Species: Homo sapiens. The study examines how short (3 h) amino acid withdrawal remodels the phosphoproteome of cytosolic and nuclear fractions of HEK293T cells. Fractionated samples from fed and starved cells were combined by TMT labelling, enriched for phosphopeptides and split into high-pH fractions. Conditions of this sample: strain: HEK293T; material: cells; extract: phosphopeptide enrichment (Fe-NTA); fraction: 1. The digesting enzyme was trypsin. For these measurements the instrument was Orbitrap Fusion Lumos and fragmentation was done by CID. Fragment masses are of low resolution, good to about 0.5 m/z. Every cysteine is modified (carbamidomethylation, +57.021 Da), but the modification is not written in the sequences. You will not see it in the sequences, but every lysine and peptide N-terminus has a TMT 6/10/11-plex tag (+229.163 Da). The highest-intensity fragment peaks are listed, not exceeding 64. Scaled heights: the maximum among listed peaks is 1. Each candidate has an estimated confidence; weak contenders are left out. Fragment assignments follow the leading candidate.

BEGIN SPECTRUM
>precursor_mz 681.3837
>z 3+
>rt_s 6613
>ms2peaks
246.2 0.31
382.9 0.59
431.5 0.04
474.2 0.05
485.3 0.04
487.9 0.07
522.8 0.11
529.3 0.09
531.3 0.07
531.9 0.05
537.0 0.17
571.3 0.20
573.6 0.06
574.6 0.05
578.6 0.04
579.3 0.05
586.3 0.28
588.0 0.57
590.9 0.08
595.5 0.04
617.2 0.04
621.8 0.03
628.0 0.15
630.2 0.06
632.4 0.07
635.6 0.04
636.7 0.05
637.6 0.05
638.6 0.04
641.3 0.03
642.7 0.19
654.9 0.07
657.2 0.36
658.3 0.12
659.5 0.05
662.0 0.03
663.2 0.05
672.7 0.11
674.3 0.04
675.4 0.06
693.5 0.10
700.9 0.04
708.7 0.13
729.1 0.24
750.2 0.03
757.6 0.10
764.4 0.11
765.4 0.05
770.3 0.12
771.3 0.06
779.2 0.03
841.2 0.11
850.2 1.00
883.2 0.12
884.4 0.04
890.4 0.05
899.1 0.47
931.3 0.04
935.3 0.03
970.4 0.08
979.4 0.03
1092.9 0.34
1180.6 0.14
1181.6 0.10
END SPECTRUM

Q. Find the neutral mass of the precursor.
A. Applying (m/z − 1.00728) × 3 yields 2041.129 Da.

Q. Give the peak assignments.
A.
* 246.2 = y2+
* 382.9 = b5-H3PO4++
* 485.3 = b2+
* 487.9 = b7-H3PO4++
* 529.3 = y5+
* 531.3 = b8-H3PO4++
* 537.0 = b7++
* 571.3 = b8-H2O++
* 586.3 = y6+
* 588.0 = b9-H3PO4++
* 590.9 = y12++
* 628.0 = b9-H2O++
* 636.7 = b9++
* 657.2 = y7+
* 658.3 = y7+ isotope
* 674.3 = y13++
* 693.5 = b10++
* 708.7 = b12-H3PO4++
* 729.1 = b11++
* 757.6 = b12++
* 764.4 = b5-H3PO4+
* 765.4 = b5-H3PO4+ isotope
* 770.3 = y8+
* 771.3 = y8+ isotope
* 841.2 = b14++
* 850.2 = b15-H3PO4++
* 883.2 = y9+
* 884.4 = y9+ isotope
* 899.1 = b15++
* 970.4 = y10+
* 1180.6 = y12+
* 1181.6 = y12+ isotope

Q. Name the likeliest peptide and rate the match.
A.
1) RVPLS[+79.9663]PLSLLAGPADAR: 99%

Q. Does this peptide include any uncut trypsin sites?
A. Uncut after R1; total 1.

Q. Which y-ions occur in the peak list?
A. y2, y5, y6, y7, y8, y9, y10, y12 and y13.